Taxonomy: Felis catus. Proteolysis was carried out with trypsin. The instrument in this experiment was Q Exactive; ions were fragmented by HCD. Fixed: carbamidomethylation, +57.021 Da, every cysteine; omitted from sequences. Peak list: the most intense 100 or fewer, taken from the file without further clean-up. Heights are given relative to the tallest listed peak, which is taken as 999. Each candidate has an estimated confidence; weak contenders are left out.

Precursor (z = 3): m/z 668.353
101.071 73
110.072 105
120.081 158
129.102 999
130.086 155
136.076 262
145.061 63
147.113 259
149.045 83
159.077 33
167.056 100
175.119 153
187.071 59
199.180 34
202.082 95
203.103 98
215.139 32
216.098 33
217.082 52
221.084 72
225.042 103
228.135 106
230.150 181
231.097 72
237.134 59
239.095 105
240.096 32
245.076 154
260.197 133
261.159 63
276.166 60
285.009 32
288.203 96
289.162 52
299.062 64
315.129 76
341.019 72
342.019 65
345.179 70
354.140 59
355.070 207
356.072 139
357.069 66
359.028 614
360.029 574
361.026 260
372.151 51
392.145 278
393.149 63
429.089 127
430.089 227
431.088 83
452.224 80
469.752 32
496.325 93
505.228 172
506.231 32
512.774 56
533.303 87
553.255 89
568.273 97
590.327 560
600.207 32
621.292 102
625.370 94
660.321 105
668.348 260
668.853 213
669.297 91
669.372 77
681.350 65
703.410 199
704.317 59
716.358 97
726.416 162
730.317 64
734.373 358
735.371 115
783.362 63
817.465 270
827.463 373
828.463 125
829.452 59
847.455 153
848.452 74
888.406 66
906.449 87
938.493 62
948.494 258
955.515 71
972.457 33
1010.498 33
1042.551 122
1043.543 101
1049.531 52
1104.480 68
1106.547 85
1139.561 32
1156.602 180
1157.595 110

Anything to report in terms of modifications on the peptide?
No, nothing to report.

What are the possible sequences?
TKDEFLINSQTTEHVIK
Chance of being right: 0.99

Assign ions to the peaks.
101.071 (Q immonium), 110.072 (H immonium), 120.081 (F immonium), 129.102 (y1-H2O), 130.086 (y1-NH3), 147.113 (y1), 230.150 (b2), 260.197 (y2), 345.179 (b3), 392.145 (DEF internal), 393.149 (DEF internal iso1), 469.752 (y8-NH3^2), 496.325 (y4), 505.228 (DEFL internal), 506.231 (DEFL internal iso1), 512.774 (y9-H2O^2), 621.292 (b5), 625.370 (y5), 668.348 (prec^3), 716.358 (b6-H2O), 726.416 (y6), 734.373 (b6), 735.371 (b6 iso1), 827.463 (y7), 828.463 (y7 iso1), 829.452 (b7-H2O), 847.455 (b7), 848.452 (b7 iso1), 938.493 (y8-NH3), 955.515 (y8), 1042.551 (y9), 1139.561 (y10-NH3), 1156.602 (y10)

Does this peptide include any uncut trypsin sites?
The chain stayed uncut after K2, which makes 1.

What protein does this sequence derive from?
isoleucine--tRNA ligase (IARS2, A0ABI7W322), residues 566 to 582.